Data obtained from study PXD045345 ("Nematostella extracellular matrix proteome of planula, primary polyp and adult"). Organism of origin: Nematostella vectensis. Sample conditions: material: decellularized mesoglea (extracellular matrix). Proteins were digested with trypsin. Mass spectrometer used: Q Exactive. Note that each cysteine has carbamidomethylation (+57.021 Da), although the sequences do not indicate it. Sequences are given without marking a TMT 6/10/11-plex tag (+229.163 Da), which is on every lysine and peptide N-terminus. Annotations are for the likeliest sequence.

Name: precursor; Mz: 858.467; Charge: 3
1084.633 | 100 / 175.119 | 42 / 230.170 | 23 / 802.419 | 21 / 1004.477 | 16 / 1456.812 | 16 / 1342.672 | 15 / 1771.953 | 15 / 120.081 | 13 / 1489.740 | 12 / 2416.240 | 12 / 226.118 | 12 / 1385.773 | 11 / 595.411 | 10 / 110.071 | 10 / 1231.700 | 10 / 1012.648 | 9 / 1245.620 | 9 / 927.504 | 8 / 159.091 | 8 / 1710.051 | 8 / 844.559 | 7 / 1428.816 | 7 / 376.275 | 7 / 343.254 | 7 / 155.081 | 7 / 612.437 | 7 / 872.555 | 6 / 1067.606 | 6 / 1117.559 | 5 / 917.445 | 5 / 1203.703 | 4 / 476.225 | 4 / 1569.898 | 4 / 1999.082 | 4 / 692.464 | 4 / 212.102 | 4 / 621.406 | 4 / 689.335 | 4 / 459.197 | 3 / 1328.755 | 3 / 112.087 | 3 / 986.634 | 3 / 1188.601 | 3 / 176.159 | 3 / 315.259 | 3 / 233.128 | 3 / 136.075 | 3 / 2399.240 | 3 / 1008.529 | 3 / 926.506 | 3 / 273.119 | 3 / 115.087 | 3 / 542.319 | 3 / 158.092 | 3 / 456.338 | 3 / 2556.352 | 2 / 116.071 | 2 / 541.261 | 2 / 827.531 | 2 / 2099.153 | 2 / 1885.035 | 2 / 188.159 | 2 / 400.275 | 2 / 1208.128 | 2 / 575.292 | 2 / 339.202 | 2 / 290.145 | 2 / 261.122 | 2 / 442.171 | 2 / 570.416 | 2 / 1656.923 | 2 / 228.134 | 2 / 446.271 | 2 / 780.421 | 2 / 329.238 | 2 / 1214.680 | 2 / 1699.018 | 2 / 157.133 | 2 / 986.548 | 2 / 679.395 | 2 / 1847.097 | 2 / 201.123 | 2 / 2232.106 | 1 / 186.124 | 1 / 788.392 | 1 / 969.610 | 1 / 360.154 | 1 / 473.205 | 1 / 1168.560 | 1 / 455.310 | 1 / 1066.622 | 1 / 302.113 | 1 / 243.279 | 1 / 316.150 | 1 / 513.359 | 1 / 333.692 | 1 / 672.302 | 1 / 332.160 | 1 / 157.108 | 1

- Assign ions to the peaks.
  * 112.087 = R-NH3 immonium
* 120.081 = F immonium
* 136.075 = Y immonium
* 155.081 = int PG
* 157.108 = y1-H2O
* 158.092 = y1-NH3
* 159.091 = W immonium
* 175.119 = y1
* 201.123 = int IS
* 226.118 = int PGA
* 228.134 = int LN
* 230.170 = tag ion
* 233.128 = int PY-CO
* 261.122 = int PY
* 273.119 = y2-NH3
* 290.145 = y2
* 302.113 = int WD
* 315.259 = a1
* 316.150 = int ISD
* 339.202 = int PGAI
* 343.254 = b1
* 360.154 = int PDF
* 456.338 = b2
* 459.197 = y3-NH3
* 473.205 = int PYPD
* 476.225 = y3
* 541.261 = int PGAISD
* 575.292 = y4
* 595.411 = b3-NH3
* 612.437 = b3
* 672.302 = y5-NH3
* 689.335 = y5
* 692.464 = b4-NH3
* 802.419 = y6
* 844.559 = a5
* 872.555 = b5
* 917.445 = y7
* 969.610 = b6
* 1004.477 = y8
* 1066.622 = b7-H2O
* 1067.606 = b7-NH3
* 1084.633 = b7
* 1117.559 = y9
* 1188.601 = y10
* 1203.703 = a8
* 1214.680 = b8-NH3
* 1231.700 = b8
* 1245.620 = y11
* 1328.755 = b9
* 1342.672 = y12
* 1385.773 = b10
* 1428.816 = a11
* 1456.812 = b11
* 1489.740 = y13
* 1569.898 = b12
* 1656.923 = b13
* 1771.953 = b14
* 1885.035 = b15
* 1999.082 = b16
* 2399.240 = b19

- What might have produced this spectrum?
  LLRPYPDFPGAISDLNVWDR
How sure: confident, 99%

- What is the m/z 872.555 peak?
  That peak, m/z 872.555, is b5: the first 5 residues (LLRPY), charge 1+.

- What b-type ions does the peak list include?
  b1, b2, b3, b5, b6, b7, b8, b9, b10, b11, b12, b13, b14, b15, b16 and b19.

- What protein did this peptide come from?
  MACPF domain-containing protein (NEMVEDRAFT_v1g204809, A7S0A0), residues 1035 to 1054.